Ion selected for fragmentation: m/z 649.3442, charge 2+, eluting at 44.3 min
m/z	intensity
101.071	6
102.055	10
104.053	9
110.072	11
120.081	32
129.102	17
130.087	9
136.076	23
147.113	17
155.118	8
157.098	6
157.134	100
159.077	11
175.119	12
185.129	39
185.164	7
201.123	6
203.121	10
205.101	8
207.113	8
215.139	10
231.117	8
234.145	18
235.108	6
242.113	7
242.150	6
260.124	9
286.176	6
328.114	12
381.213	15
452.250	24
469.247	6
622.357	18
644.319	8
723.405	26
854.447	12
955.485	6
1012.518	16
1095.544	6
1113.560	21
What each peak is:
104.053 immonium M
120.081 immonium F
129.102 y1-18
130.087 y1-17
147.113 y1
157.134 a2
159.077 int(TG)
185.129 b2
207.113 int(FS-28)
215.139 int(IT)
234.145 y2
235.108 int(FS)
242.113 int(TGT-18)
242.150 int(GIA)
260.124 int(TGT)
286.176 b3
381.213 y3
452.250 y4
469.247 y9-18^2
622.357 y6
723.405 y7
854.447 y8
955.485 y9
1012.518 y10
1095.544 y11-18
1113.560 y11
What it could be:
#1 AITGTMTGIAFSK	high, 99%
Modified residues: none; Theoretical neutral mass: 1296.6748 Da; Cleavages seen: 10 of 12; Residues whose order the peaks leave open: A1-I2, G8-I9

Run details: The proteins were cleaved with trypsin. Fragmentation | HCD.